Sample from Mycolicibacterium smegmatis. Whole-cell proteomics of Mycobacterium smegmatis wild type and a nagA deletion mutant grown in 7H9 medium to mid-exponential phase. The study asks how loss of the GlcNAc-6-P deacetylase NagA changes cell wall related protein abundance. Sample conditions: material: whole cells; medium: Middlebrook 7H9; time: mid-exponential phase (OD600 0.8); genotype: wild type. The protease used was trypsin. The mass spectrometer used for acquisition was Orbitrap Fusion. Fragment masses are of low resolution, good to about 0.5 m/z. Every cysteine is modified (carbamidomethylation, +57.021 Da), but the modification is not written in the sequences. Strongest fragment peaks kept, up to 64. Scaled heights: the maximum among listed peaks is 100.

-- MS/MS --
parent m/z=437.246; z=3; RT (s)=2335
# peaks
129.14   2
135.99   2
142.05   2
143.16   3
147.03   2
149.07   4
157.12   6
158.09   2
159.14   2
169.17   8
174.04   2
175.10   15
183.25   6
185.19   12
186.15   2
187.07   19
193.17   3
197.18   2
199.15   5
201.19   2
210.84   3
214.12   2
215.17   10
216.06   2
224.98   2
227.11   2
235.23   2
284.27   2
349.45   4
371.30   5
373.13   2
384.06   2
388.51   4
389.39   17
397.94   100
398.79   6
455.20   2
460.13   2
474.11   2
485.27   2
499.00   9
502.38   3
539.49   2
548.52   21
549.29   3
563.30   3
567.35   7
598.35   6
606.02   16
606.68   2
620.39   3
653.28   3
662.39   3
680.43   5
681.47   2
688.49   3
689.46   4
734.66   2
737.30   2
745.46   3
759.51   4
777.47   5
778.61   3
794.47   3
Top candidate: VDVSDPLGRPVR
ID confidence: high
PTMs: none | Chemical formula: C56H96N18O18 | Calculated mass: 1308.7150 Da | Share of listed intensity explained: 52% | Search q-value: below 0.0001 | Protein: Glycerate kinase (MSMEG_2528, A0QVC7) | Protein positions: 63-74 | Measured neutral mass: 1308.716 Da
Ion assignments: 175.10 = y1 +R, 371.30 = y3 +PV, 349.45 = y6^2 +LGR, 794.47 = y7 +P, 397.94 = y7^2, 499.00 = y9^2 +SD, 548.52 = y10^2 +V, 606.02 = y11^2 +D, 215.17 = b2 +VD, 197.18 = b2-H2O, 187.07 = a2